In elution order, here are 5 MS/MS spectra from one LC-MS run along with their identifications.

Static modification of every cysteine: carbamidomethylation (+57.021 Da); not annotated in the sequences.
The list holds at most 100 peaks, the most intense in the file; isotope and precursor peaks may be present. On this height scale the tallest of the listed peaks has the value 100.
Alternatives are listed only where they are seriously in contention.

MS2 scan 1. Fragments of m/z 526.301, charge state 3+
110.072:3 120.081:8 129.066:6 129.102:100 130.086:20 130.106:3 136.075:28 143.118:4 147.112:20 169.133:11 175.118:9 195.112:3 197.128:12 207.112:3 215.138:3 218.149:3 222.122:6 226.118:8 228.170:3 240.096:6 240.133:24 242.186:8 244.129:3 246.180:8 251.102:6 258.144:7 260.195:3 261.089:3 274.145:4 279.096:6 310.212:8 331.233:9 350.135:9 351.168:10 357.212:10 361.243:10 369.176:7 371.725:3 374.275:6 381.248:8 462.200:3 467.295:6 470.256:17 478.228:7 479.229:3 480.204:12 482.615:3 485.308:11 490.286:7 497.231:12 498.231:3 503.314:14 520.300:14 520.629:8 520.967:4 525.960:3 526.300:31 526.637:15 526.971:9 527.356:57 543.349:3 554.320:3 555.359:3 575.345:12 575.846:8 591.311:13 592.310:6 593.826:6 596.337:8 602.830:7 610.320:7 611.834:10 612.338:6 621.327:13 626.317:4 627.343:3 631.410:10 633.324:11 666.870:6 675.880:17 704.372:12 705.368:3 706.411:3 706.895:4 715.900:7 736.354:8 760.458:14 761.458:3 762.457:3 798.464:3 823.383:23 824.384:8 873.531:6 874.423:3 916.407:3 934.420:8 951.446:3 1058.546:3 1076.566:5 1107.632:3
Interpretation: [Acetyl]-ALKDYALEKEKVK [99%]
Source protein: DNA replication licensing factor MCM7 (MCM7, P33993)
Position in protein: 2-14
Identified fragments:
147.112	y1 +K
246.180	y2 +V
374.275	y3 +K
503.314	y4 +E
631.410	y5 +K
760.458	y6 +E
873.531	y7 +L
1107.632	y9 +YA
554.320	y9++
611.834	y10++ +D
675.880	y11++ +K
470.256	b4
633.324	b5 +Y
704.372	b6 +A
715.900	b12++
129.102	y1-H2O
130.086	y1-NH3
228.170	y2-H2O
485.308	y4-H2O
371.725	y6-H2O++
602.830	y10-H2O++
666.870	y11-H2O++
706.895	b12-H2O++
520.300	prec-H2O+++
526.300	prec+++
350.135	DYA internal
357.212	LKD internal
478.228	KDYA internal
136.075	immonium Y
130.106	y1-H2O isotope
479.229	KDYA internal isotope
526.637	prec+++ isotope
526.971	prec+++ 2nd isotope
612.338	y10++ isotope
761.458	y6 isotope
762.457	y6 2nd isotope

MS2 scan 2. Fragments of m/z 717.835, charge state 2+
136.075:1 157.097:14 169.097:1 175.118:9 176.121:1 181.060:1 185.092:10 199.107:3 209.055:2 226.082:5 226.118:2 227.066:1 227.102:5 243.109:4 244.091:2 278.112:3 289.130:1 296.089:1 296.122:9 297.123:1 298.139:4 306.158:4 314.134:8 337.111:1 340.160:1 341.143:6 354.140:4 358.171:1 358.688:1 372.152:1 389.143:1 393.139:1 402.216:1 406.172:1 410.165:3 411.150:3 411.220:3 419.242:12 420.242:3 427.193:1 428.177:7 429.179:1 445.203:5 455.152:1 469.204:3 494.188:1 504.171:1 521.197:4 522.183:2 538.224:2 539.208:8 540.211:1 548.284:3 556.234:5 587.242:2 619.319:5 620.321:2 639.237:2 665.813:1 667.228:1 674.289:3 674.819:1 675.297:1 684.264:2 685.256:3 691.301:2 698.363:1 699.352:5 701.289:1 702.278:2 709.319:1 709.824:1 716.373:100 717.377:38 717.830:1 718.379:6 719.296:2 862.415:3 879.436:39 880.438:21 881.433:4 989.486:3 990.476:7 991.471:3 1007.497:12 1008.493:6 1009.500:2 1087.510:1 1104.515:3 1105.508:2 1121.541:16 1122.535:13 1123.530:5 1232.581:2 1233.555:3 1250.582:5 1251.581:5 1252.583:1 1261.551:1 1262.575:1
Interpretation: SPQ[Deamidated]NQYPAELMR [99%]
Source protein: DNA replication licensing factor MCM7 (MCM7, P33993)
Position in protein: 121-132
Identified fragments:
175.118	y1 +R
306.158	y2 +M
419.242	y3 +L
548.284	y4 +E
619.319	y5 +A
358.688	y6++ +P
879.436	y7 +Y
1007.497	y8 +Q
1121.541	y9 +N
1250.582	y10 +Q[Deamidated]
185.092	b2 +SP
314.134	b3 +Q[Deamidated]
428.177	b4 +N
556.234	b5 +Q
289.130	y2-NH3
402.216	y3-NH3
698.363	y6-H2O
699.352	y6-NH3
862.415	y7-NH3
989.486	y8-H2O
990.476	y8-NH3
1104.515	y9-NH3
1233.555	y10-NH3
665.813	y11-NH3++
296.122	b3-H2O
410.165	b4-H2O
411.150	b4-NH3
538.224	b5-H2O
539.208	b5-NH3
701.289	b6-H2O
157.097	a2
709.319	prec-NH3++
717.830	prec++
169.097	PA internal
199.107	PQ[Deamidated]-CO internal
227.102	PQ[Deamidated] internal
243.109	NQ internal
244.091	Q[Deamidated]N internal
298.139	PAE internal
341.143	PQ[Deamidated]N internal
372.152	Q[Deamidated]NQ internal
406.172	NQY internal
411.220	PAEL internal
469.204	PQ[Deamidated]NQ internal
136.075	immonium Y
176.121	y1 isotope
297.123	b3-H2O isotope
420.242	y3 isotope
429.179	b4 isotope
540.211	b5-NH3 isotope
620.321	y5 isotope
709.824	prec-NH3++ isotope
880.438	y7 isotope
991.471	y8-NH3 isotope
1008.493	y8 isotope
1009.500	y8 2nd isotope
1122.535	y9 isotope
1123.530	y9 2nd isotope
1251.581	y10 isotope
1252.583	y10 2nd isotope

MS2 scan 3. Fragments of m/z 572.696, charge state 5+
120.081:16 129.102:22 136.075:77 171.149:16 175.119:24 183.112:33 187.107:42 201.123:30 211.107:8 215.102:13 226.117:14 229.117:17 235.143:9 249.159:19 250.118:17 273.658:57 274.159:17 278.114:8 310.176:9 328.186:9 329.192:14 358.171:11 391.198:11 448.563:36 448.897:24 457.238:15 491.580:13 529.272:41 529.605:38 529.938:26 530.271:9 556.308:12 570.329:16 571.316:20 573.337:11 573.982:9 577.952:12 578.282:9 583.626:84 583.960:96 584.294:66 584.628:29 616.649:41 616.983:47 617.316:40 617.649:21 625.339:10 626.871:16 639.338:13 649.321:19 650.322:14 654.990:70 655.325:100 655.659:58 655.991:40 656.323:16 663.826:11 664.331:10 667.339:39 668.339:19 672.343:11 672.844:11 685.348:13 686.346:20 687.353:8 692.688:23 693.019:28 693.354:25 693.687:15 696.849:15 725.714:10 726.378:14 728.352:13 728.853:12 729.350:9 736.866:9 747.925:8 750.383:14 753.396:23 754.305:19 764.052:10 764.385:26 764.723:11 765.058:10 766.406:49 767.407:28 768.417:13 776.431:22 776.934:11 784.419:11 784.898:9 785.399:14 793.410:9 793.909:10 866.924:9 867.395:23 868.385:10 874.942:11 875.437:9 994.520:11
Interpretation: EVVNKDVLDVYIEHRLMMEQRSR [99%]
Source protein: DNA replication licensing factor MCM7 (MCM7, P33993)
Position in protein: 92-114
Identified fragments:
175.119	y1 +R
273.658	y4++ +QRS
672.343	y10++
448.563	y10+++
736.866	y11++ +E
491.580	y11+++
793.410	y12++ +I
529.272	y12+++
874.942	y13++ +Y
583.626	y13+++
616.649	y14+++ +V
654.990	y15+++ +D
692.688	y16+++ +L
725.714	y17+++ +V
764.052	y18+++ +D
229.117	b2 +EV
328.186	b3 +V
570.329	b5 +NK
685.348	b6 +D
784.419	b7 +V
556.308	b10++ +LDV
663.826	y10-NH3++
728.352	y11-NH3++
784.898	y12-NH3++
211.107	b2-H2O
310.176	b3-H2O
667.339	b6-H2O
766.406	b7-H2O
994.520	b9-H2O
750.383	b13-NH3++
201.123	a2
187.107	DV-CO internal
215.102	DV internal
358.171	NKD internal
457.238	VNKD internal
136.075	immonium Y
274.159	y4++ isotope
448.897	y10+++ isotope
529.605	y12+++ isotope
529.938	y12+++ 2nd isotope
530.271	y12+++ 3rd isotope
583.960	y13+++ isotope
584.294	y13+++ 2nd isotope
584.628	y13+++ 3rd isotope
616.983	y14+++ isotope
617.316	y14+++ 2nd isotope
617.649	y14+++ 3rd isotope
655.325	y15+++ isotope
655.659	y15+++ 2nd isotope
655.991	y15+++ 3rd isotope
664.331	y10-NH3++ isotope
668.339	b6-H2O isotope
672.844	y10++ isotope
693.019	y16+++ isotope
693.354	y16+++ 2nd isotope
693.687	y16+++ 3rd isotope
728.853	y11-NH3++ isotope
729.350	y11-NH3++ 2nd isotope
764.385	y18+++ isotope
764.723	y18+++ 2nd isotope
765.058	y18+++ 3rd isotope
767.407	b7-H2O isotope
768.417	b7-H2O 2nd isotope
785.399	y12-NH3++ isotope
793.909	y12++ isotope
875.437	y13++ isotope

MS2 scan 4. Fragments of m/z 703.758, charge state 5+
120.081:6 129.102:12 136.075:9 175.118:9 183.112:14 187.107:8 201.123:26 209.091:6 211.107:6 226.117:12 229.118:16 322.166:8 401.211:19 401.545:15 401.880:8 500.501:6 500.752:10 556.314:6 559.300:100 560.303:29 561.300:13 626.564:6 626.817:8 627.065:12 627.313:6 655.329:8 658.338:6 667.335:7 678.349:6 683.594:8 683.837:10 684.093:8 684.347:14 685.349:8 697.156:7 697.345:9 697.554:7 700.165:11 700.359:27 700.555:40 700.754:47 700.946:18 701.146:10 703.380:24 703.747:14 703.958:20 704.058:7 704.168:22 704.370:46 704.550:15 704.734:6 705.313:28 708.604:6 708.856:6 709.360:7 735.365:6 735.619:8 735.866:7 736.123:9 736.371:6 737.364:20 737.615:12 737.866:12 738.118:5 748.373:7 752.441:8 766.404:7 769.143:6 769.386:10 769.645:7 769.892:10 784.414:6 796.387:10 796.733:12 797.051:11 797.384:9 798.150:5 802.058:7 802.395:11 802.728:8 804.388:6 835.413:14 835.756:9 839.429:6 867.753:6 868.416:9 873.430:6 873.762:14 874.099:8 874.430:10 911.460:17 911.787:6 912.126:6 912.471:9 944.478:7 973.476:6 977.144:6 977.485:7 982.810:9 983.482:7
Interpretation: EVVNKDVLDVYIEHRLMMEQRSRDPGMVR [90%]
Source protein: DNA replication licensing factor MCM7 (MCM7, P33993)
Position in protein: 92-120
Identified fragments:
175.118	y1 +R
559.300	y5
401.211	y10+++
802.058	y19+++
873.430	y21+++ +DV
229.118	b2 +EV
784.414	b7
211.107	b2-H2O
667.335	b6-H2O
766.404	b7-H2O
201.123	a2
700.359	prec-NH3^5
136.075	immonium Y
401.545	y10+++ isotope
401.880	y10+++ 2nd isotope
560.303	y5 isotope
700.555	prec-NH3^5 isotope
700.754	prec-NH3^5 2nd isotope
802.395	y19+++ isotope
802.728	y19+++ 2nd isotope
873.762	y21+++ isotope
874.099	y21+++ 2nd isotope
874.430	y21+++ 3rd isotope

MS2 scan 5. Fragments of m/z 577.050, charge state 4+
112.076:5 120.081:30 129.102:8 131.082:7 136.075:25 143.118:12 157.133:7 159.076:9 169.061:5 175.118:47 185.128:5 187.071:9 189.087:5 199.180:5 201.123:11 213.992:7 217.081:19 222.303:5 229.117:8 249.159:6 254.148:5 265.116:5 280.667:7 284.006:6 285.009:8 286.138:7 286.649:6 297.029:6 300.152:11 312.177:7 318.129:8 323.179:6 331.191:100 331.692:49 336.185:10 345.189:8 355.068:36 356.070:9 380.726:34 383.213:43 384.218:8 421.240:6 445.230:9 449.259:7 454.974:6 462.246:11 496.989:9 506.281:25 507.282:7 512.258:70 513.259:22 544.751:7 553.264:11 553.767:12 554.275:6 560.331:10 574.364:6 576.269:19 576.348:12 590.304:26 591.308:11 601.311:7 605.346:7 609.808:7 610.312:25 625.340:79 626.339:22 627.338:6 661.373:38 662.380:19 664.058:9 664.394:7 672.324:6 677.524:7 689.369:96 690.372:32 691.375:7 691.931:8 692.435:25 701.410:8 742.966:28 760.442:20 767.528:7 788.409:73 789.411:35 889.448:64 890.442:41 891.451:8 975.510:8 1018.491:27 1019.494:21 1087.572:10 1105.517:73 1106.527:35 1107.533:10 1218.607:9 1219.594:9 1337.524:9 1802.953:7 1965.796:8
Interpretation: TGFRQVVQ[Deamidated]GLLSETYLEAHR [95%]
Source protein: DNA replication licensing factor MCM7 (MCM7, P33993)
Position in protein: 283-302
Identified fragments:
175.118	y1 +R
312.177	y2 +H
383.213	y3 +A
512.258	y4 +E
625.340	y5 +L
788.409	y6 +Y
889.448	y7 +T
445.230	y7++
1018.491	y8 +E
1105.517	y9 +S
553.264	y9++
1218.607	y10 +L
609.808	y10++
159.076	b2 +TG
462.246	b4 +FR
590.304	b5 +Q
689.369	b6 +V
345.189	b6++
1087.572	b10
544.751	y9-NH3++
286.649	b5-H2O++
336.185	b6-H2O++
131.082	a2
661.373	a6
187.071	Q[Deamidated]G internal
189.087	SE-CO internal
201.123	LS internal
217.081	SE internal
229.117	VQ[Deamidated] internal
265.116	TY internal
286.138	VQ[Deamidated]G internal
300.152	Q[Deamidated]GL internal
318.129	SET internal
120.081	immonium F
136.075	immonium Y
384.218	y3 isotope
513.259	y4 isotope
553.767	y9++ isotope
591.308	b5 isotope
626.339	y5 isotope
627.338	y5 2nd isotope
662.380	a6 isotope
690.372	b6 isotope
691.375	b6 2nd isotope
789.411	y6 isotope
1019.494	y8 isotope
1106.527	y9 isotope
1107.533	y9 2nd isotope

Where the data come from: Organism: Homo sapiens. The proteins were cleaved with trypsin. Fragmentation | HCD.